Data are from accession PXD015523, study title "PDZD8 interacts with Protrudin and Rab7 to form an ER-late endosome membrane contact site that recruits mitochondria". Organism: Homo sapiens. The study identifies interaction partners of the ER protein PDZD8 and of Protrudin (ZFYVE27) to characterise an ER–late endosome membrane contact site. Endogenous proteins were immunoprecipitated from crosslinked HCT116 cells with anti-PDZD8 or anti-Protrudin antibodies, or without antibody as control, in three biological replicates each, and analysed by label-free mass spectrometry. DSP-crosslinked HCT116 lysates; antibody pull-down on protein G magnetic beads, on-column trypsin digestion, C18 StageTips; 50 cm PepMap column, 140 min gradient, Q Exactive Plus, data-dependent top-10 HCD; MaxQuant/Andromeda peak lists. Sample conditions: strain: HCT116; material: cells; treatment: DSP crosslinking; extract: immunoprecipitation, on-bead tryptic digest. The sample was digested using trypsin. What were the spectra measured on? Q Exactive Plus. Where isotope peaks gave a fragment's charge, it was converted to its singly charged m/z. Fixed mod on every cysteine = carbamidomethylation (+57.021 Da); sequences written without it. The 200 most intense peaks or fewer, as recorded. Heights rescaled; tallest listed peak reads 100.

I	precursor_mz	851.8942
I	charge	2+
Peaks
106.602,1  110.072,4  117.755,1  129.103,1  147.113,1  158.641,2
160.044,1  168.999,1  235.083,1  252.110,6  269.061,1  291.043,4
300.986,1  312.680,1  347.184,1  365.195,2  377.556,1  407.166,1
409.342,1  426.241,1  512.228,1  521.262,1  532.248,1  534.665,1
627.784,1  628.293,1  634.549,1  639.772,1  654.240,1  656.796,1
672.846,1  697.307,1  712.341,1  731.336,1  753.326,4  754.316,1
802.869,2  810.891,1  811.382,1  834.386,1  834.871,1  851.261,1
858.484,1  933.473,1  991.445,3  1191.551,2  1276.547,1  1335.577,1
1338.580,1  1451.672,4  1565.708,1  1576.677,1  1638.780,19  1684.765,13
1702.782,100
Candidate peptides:
1. HNLM[Oxidation]TVEQNNGSSQK: 0.90
Molecular formula: C67H111N23O27S; Calculated mass: 1701.7740 Da; Share of listed intensity explained: 67%; Species: Homo sapiens; Measured neutral mass: 1701.774 Da; Residues the ladder does not order: T5-V6, E7-G11, S12-Q14
Ions assigned:
mz,ion
147.113,y1
991.445,y9
1191.551,y11
1338.580,y12
1451.672,y13
1565.708,y14
252.110,b2
365.195,b3
512.228,b4
712.341,b6
627.784,b11++
129.103,y1-H2O
235.083,b2-NH3
347.184,b3-H2O
1702.782,precursor
110.072,H immonium